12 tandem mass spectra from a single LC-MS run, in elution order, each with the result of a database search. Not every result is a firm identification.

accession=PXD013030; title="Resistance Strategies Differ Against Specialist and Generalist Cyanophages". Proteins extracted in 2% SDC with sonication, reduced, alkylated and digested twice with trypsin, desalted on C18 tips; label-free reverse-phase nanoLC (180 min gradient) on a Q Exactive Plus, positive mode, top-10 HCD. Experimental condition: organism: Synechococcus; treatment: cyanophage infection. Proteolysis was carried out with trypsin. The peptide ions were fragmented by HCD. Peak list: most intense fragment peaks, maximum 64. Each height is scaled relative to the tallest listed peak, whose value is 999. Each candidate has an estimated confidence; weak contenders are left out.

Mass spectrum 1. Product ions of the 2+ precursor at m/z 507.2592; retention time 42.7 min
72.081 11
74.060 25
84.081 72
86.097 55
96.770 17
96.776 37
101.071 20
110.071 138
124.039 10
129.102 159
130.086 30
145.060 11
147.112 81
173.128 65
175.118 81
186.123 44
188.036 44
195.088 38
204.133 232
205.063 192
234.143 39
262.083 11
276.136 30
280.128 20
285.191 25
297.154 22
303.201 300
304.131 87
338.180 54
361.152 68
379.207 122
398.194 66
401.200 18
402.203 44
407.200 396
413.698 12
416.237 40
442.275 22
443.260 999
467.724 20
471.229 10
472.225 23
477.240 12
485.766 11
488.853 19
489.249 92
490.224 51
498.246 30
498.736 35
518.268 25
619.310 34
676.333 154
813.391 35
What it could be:
1. TVHGTGGQTR, firm, 99%
Formula: C40H68N16O15; Error: -1.1 ppm; Cleavages seen: 5 of 9; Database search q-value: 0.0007
Marked peaks: 72.081 (imm V); 74.060 (a1); 101.071 (imm Q); 110.071 (imm H); 173.128 (a2); 175.118 (y1); 338.180 (b3); 398.194 (y8-H2O(2+)); 407.200 (y8(2+)); 498.246 (p-H2O(2+)); 518.268 (y5); 619.310 (y6); 676.333 (y7); 813.391 (y8)

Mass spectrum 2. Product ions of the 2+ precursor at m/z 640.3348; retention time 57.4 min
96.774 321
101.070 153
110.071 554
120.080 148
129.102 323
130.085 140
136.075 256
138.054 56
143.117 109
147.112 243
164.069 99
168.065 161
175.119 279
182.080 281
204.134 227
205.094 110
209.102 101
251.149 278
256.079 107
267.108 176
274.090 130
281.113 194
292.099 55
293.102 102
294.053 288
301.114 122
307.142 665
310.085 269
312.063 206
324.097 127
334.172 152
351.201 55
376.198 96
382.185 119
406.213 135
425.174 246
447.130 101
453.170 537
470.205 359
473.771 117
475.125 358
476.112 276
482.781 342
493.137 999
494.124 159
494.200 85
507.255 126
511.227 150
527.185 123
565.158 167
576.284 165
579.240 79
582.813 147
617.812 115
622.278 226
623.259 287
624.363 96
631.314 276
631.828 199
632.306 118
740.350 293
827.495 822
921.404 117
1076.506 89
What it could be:
1. DAEHPIEK[Carbamidomethyl]VGK, tentative, 55%
2. DAEHPIE[Carbamidomethyl]KVGK, speculative, 15%
Too few site-determining ions to place the modification firmly.
Marked peaks (top candidate): 110.071 (imm H); 129.102 (y1-H2O); 130.085 (y1-NH3); 147.112 (y1); 204.134 (y2); 425.174 (a4); 453.170 (b4); 473.771 (y8-H2O(2+)); 482.781 (y8(2+)); 827.495 (y7)

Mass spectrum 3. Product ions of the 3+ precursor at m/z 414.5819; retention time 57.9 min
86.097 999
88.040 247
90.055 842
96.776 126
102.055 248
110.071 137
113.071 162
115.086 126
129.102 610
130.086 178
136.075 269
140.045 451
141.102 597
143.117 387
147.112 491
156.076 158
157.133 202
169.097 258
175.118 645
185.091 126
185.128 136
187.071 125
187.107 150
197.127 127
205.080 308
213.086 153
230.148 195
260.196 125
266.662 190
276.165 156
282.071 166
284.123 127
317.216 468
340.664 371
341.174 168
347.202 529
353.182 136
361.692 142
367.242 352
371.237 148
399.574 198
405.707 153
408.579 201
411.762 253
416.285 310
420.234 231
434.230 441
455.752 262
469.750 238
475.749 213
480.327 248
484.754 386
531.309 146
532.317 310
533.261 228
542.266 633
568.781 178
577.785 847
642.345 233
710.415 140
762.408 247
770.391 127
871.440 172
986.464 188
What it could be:
1. RPLITEK[Carbamidomethyl]ATR, fair, 75%
Marked peaks: 86.097 (imm L/I); 102.055 (imm E); 175.118 (y1); 266.662 (y4(2+)); 276.165 (y2); 347.202 (y3); 367.242 (b3); 408.579 (p-H2O(3+)); 480.327 (b4); 532.317 (y4); 710.415 (b6); 762.408 (y6)

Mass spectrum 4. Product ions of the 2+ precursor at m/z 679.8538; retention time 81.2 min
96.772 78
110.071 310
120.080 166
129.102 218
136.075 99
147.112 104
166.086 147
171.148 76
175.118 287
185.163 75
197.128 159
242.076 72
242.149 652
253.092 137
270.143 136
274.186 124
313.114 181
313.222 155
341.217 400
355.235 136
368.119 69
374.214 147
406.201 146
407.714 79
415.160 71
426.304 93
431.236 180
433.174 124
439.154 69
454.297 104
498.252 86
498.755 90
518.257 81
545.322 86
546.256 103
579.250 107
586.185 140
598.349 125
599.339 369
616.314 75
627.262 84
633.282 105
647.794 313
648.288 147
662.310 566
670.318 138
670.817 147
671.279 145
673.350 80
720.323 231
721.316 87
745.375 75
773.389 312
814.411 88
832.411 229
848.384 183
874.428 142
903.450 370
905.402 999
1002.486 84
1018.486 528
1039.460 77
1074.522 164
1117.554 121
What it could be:
1. AAVVLGQSSN[Deamidated]QQR, good, 95%
Formula: C55H95N19O21; Error: -1.4 ppm; Cleavages seen: 8 of 12; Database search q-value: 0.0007
Marked peaks: 175.118 (y1); 242.149 (b3); 313.222 (a4); 341.217 (b4); 426.304 (a5); 431.236 (y3); 454.297 (b5); 546.256 (y4); 720.323 (y6); 848.384 (y7); 905.402 (y8); 1018.486 (y9); 1117.554 (y10)

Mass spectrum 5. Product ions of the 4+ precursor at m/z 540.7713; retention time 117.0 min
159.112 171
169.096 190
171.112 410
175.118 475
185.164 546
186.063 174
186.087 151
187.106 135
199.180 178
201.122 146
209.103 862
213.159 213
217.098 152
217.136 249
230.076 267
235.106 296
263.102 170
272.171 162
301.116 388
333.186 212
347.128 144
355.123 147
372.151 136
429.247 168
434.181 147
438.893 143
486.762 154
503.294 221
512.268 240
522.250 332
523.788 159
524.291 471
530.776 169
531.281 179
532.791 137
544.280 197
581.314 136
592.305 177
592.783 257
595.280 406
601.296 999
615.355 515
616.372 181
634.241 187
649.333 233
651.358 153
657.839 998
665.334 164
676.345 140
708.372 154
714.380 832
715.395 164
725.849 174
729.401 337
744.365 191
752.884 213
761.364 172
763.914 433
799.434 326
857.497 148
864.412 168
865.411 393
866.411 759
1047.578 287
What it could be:
1. FDDNAAVIINDDKNPK[Carbamidomethyl]GTR, fair, 70%
Marked peaks: 171.112 (internal AV); 175.118 (y1); 185.164 (internal VI-CO); 186.087 (internal NA); 213.159 (internal VI); 230.076 (internal DN); 235.106 (a2); 263.102 (b2); 333.186 (y3); 372.151 (internal DNAA); 429.247 (y7(2+)); 438.893 (y11(3+)); 486.762 (y8(2+)); 544.280 (y9(2+)); 592.783 (y10-NH3(2+)); 601.296 (y10(2+)); 615.355 (y5); 634.241 (b6); 657.839 (y11(2+)); 714.380 (y12(2+)); 729.401 (y6); 763.914 (y13(2+)); 799.434 (y14(2+)); 857.497 (y7)

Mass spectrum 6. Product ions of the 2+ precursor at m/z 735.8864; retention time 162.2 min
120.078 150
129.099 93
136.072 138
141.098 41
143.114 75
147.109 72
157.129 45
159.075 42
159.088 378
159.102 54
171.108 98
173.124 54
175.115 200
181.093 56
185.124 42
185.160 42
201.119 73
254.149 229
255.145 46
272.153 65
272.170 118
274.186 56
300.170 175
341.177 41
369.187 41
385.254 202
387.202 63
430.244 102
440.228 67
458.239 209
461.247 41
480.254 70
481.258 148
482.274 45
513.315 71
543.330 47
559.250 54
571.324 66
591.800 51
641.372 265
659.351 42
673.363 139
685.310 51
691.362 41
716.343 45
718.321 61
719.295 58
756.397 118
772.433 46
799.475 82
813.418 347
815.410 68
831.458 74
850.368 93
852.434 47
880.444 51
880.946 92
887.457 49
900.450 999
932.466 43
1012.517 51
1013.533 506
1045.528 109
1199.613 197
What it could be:
1. ASIWLSGN[Deamidated]QQPLR, firm, 98%
Formula: C65H103N19O20; Error: -3.0 ppm; Cleavages seen: 9 of 12; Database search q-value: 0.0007
Marked peaks: 159.075 (b2); 254.149 (b3-H2O); 300.170 (internal IW); 385.254 (y3); 387.202 (internal SIW); 430.244 (a4); 440.228 (b4-H2O); 458.239 (b4); 513.315 (y4); 543.330 (a5); 571.324 (b5); 591.800 (y10-NH3(2+)); 641.372 (y5); 691.362 (y12-H2O(2+)); 756.397 (y6); 813.418 (y7); 900.450 (y8); 1013.533 (y9); 1199.613 (y10)

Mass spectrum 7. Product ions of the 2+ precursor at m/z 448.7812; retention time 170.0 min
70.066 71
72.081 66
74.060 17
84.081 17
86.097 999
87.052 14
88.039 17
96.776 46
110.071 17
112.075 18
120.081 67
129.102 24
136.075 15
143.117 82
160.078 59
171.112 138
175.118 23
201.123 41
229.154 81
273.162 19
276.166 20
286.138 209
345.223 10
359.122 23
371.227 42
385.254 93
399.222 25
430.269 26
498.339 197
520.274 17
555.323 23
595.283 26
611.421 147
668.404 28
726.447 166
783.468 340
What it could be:
1. LGDLLRPL, firm, 99%
Formula: C41H73N11O11; Error: -1.4 ppm; Cleavages seen: 6 of 7; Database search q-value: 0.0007
Marked peaks: 70.066 (imm P); 86.097 (imm L/I); 88.039 (imm D); 143.117 (a2); 171.112 (b2); 229.154 (y2); 286.138 (b3); 371.227 (a4); 385.254 (y3); 399.222 (b4); 498.339 (y4); 611.421 (y5); 668.404 (b6); 726.447 (y6); 783.468 (y7)

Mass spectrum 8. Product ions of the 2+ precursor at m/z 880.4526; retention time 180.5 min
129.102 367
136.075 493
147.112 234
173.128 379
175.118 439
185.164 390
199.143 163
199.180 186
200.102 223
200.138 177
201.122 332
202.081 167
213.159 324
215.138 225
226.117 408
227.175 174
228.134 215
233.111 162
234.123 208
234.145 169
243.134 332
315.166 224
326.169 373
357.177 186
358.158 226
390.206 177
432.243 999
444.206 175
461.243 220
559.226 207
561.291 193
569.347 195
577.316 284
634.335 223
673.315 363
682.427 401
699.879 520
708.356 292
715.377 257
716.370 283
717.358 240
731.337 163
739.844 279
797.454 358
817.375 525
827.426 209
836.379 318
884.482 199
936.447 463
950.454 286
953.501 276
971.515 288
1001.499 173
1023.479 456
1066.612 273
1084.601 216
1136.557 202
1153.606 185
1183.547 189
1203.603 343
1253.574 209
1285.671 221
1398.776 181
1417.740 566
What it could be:
1. AQAK[Carbamidomethyl]LIDSSISNLEDV, fair, 70%
Marked peaks: 200.102 (b2); 233.111 (y2); 315.166 (internal ISN); 357.177 (internal NLE); 358.158 (internal LED); 444.206 (internal SNLE); 569.347 (b5); 577.316 (b11-H2O(2+)); 634.335 (b12-H2O(2+)); 682.427 (b6); 699.879 (b13(2+)); 797.454 (b7); 884.482 (b8); 953.501 (b9-H2O); 971.515 (b9); 1084.601 (b10); 1153.606 (b11-H2O); 1285.671 (b12); 1398.776 (b13)

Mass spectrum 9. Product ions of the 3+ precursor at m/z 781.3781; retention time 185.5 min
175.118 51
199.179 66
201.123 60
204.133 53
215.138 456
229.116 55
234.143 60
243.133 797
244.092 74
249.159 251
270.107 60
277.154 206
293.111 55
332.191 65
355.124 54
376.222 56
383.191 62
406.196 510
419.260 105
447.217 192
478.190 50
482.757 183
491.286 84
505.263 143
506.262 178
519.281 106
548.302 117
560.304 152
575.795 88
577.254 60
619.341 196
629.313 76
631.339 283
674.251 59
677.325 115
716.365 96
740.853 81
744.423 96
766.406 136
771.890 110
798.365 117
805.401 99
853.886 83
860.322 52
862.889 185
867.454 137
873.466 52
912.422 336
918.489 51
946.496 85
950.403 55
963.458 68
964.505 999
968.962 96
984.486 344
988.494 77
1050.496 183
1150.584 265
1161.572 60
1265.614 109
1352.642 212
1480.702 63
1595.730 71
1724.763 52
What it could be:
1. IEYIVEDGASDWPTFAEK[Carbamidomethyl]SK, fair, 70%
Marked peaks: 201.123 (internal VE-CO); 215.138 (a2); 229.116 (internal VE); 234.143 (y2); 243.133 (b2); 244.092 (internal DGA); 249.159 (internal YI-CO); 277.154 (internal YI); 293.111 (internal EY); 376.222 (internal YIV); 406.196 (b3); 419.260 (y3); 482.757 (y8(2+)); 491.286 (a4); 505.263 (internal EYIV); 519.281 (b4); 548.302 (y4); 575.795 (y9(2+)); 619.341 (y5); 740.853 (y13(2+)); 766.406 (y6); 798.365 (y14(2+)); 853.886 (y15-H2O(2+)); 862.889 (y15(2+)); 867.454 (y7); 912.422 (y16(2+)); 946.496 (y8-H2O); 964.505 (y8); 968.962 (y17(2+)); 1050.496 (y18(2+)); 1150.584 (y9); 1265.614 (y10); 1352.642 (y11); 1480.702 (y13); 1595.730 (y14); 1724.763 (y15)

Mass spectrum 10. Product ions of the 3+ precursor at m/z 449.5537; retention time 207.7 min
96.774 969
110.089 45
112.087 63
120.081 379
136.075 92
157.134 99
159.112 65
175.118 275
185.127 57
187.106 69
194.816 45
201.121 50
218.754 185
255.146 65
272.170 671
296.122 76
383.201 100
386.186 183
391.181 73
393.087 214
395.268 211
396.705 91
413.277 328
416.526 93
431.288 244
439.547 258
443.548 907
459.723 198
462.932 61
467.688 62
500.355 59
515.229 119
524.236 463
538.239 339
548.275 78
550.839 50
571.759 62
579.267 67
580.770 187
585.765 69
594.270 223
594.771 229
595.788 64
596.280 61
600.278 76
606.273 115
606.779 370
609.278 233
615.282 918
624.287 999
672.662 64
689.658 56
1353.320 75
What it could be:
1. VSILGFGSFEPR plus a potassium ion in place of a proton (+37.956 Da), site not determined, good, 90%
Marked peaks: 112.087 (imm R-NH3); 120.081 (imm F); 159.112 (a2); 175.118 (y1); 187.106 (b2); 201.121 (internal SI); 255.146 (y2-NH3); 272.170 (y2); 395.268 (b4-H2O); 413.277 (b4); 416.526 (y11(3+)); 443.548 (p-H2O(3+)); 467.688 (y8(2+)); 515.229 (y9-H2O(2+)); 524.236 (y9(2+)); 571.759 (y10-H2O(2+)); 580.770 (y10(2+)); 615.282 (y11-H2O(2+)); 624.287 (y11(2+))

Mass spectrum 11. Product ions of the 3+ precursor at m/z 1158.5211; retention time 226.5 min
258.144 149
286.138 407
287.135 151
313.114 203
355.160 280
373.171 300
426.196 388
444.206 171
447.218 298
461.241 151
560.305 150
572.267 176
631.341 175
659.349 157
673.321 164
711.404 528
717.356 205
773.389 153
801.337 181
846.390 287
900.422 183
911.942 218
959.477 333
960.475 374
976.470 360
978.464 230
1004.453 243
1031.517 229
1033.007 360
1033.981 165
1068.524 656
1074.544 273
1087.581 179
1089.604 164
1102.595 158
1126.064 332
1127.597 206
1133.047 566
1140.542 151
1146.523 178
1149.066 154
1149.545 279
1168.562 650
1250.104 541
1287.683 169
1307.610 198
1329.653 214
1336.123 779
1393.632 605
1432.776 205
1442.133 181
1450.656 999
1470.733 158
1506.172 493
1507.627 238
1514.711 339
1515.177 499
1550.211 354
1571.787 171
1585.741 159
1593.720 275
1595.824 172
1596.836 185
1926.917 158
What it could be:
1. DGLSAQNDGDYAEALENYEESLKLEENAIDR picked at isotope +2, firm, 98%
Formula: C145H223N39O60; Cleavages seen: 20 of 30; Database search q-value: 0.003
Marked peaks: 258.144 (a3); 286.138 (b3); 287.135 (internal SAQ); 355.160 (b4-H2O); 373.171 (b4); 426.196 (b5-H2O); 444.206 (b5); 572.267 (b6); 717.356 (y6); 773.389 (y13(2+)); 801.337 (b8); 846.390 (y7); 911.942 (y15(2+)); 959.477 (y8); 960.475 (y8 iso1); 976.470 (y16(2+)); 1033.007 (y17(2+)); 1068.524 (y18(2+)); 1087.581 (y9); 1133.047 (y19(2+)); 1168.562 (y20(2+)); 1250.104 (y21(2+)); 1287.683 (y11); 1307.610 (y22(2+)); 1336.123 (y23(2+)); 1393.632 (y24(2+)); 1442.133 (y25-NH3(2+)); 1450.656 (y25(2+)); 1506.172 (y26-NH3(2+)); 1550.211 (y27(2+)); 1593.720 (y28(2+))

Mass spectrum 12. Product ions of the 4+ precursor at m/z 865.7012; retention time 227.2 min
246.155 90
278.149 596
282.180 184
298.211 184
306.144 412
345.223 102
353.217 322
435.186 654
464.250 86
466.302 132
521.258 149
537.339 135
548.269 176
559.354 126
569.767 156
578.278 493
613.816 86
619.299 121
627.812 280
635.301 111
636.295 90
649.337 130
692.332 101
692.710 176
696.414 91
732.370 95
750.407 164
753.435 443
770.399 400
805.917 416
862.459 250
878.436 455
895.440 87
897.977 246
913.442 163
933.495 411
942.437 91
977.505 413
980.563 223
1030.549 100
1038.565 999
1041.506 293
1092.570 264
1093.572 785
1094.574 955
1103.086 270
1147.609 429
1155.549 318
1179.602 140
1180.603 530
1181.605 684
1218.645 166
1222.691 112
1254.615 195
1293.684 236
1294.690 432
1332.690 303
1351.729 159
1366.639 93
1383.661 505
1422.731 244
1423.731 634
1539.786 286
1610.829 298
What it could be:
1. VNAGHGLTYQNVEPIAAIAGMEELNIGHTIVAR picked at isotope +1, firm, 99%
Formula: C151H244N44O47S; Cleavages seen: 19 of 32; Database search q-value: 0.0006
Marked peaks: 246.155 (y2); 282.180 (internal PIA); 345.223 (y3); 353.217 (internal PIAA); 466.302 (internal PIAAI); 521.258 (b10(2+)); 537.339 (internal PIAAIA); 559.354 (y5); 569.767 (b11-NH3(2+)); 578.278 (b11(2+)); 619.299 (b12-NH3(2+)); 627.812 (b12(2+)); 649.337 (b7); 692.332 (b13(2+)); 692.710 (y20(3+)); 696.414 (y6); 732.370 (b8-H2O); 753.435 (y7); 770.399 (y14(2+)); 805.917 (y15(2+)); 862.459 (y16(2+)); 895.440 (b9-H2O); 897.977 (y17(2+)); 913.442 (b9); 933.495 (y18(2+)); 980.563 (y9); 1038.565 (y20(2+)); 1041.506 (b10); 1094.574 (y21-NH3(2+)); 1103.086 (y21(2+)); 1155.549 (b11); 1222.691 (y11); 1254.615 (b12); 1351.729 (y12); 1366.639 (b13-NH3); 1383.661 (b13); 1539.786 (y14); 1610.829 (y15)